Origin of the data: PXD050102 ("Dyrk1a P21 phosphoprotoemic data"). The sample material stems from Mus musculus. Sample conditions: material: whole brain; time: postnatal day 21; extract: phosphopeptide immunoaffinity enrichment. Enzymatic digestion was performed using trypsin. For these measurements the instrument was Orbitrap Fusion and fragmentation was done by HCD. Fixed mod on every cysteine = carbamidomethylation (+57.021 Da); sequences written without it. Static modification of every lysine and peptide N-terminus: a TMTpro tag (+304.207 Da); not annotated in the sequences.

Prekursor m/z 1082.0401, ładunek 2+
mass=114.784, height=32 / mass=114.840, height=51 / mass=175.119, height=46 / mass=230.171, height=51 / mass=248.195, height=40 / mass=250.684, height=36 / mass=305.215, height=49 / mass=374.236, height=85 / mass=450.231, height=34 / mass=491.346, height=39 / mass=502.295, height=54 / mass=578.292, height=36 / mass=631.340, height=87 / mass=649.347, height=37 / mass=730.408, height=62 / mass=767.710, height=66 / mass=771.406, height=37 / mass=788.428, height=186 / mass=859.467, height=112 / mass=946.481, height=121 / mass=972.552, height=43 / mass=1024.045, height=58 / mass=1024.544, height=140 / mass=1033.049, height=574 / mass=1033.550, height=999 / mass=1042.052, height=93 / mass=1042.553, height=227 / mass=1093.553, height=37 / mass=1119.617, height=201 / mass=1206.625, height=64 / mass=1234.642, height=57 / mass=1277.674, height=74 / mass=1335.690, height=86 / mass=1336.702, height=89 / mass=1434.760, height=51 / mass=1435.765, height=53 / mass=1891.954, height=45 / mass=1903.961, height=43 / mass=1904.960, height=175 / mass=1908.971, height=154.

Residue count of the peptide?
Residues: 16.

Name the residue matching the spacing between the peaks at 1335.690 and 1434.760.
The difference is 99.070, which corresponds to valine (V), residue mass 99.068.

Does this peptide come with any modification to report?
Yes, it bears phosphorylation on S1.

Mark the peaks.
y1 +R at 175.119; y4 +TSS at 450.231; y5 +Q at 578.292; y7 +PL at 788.428; y8 +A at 859.467; y9 +L at 972.552; y10 +F at 1119.617; y11 +D at 1234.642; y12 +T at 1335.690; y13 +V at 1434.760; y7-NH3 at 771.406; b2-H3PO4 at 502.295; b3-H3PO4 at 631.340; b4-H3PO4 at 730.408; b6-H3PO4 at 946.481; b7-H3PO4 at 1093.553; b8-H3PO4 at 1206.625; b9-H3PO4 at 1277.674; p-H3PO4^2 at 1033.049; cleaved tag at 305.215; p-H3PO4^2+i at 1033.550; y12+i at 1336.702; y13+i at 1435.765

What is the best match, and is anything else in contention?
- S[+79.9663]QEVTDFLAPLQTSSR [0.99]

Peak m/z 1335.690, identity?
Assignment for m/z 1335.690: y12, i.e. the last 12 residues (TDFLAPLQTSSR), charge 1+.

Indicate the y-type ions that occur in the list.
y1, y4, y5, y7, y8, y9, y10, y11, y12 and y13.

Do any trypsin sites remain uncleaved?
Missed sites: 0.